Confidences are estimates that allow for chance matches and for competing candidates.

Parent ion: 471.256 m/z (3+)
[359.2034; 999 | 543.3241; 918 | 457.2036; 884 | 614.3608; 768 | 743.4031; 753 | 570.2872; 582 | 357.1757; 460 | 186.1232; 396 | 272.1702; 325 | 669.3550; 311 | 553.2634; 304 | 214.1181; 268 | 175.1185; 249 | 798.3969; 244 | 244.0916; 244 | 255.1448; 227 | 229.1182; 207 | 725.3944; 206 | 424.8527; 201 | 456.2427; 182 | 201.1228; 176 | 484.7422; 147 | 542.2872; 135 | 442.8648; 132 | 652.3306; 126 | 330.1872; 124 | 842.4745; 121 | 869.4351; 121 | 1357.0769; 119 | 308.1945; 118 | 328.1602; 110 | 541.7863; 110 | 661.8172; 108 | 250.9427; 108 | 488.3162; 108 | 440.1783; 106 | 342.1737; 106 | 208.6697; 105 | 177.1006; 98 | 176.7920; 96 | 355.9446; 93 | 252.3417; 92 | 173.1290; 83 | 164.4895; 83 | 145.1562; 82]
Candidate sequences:
1) [Carbamidomethyl]-GVNELVEAALSPR (moderate, 65%)
Precursor neutral mass: 1410.746 Da
Fragment ions:
| m/z | ion |
|---|---|
| 175.12 | y1 +R |
| 272.17 | y2 +P |
| 359.20 | y3 +S |
| 543.32 | y5 +AL |
| 614.36 | y6 +A |
| 743.40 | y7 +E |
| 842.47 | y8 +V |
| 214.12 | b2 +[Carbamidomethyl]-GV |
| 328.16 | b3 +N |
| 457.20 | b4 +E |
| 570.29 | b5 +L |
| 669.36 | b6 +V |
| 798.40 | b7 +E |
| 869.44 | b8 +A |
| 255.14 | y2-NH3 |
| 342.17 | y3-NH3 |
| 725.39 | y7-H2O |
| 440.18 | b4-NH3 |
| 553.26 | b5-NH3 |
| 652.33 | b6-NH3 |
| 186.12 | a2 |
| 173.13 | int LS-CO |
| 201.12 | int LS |
| 229.12 | int VE |
| 244.09 | int NE |
| 357.18 | int NEL |
| 456.24 | int VNEL |

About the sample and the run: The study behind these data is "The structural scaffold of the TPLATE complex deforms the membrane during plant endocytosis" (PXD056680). This sample is of Arabidopsis thaliana origin. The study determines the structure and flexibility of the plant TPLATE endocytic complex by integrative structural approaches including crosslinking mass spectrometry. For digestion, trypsin was used.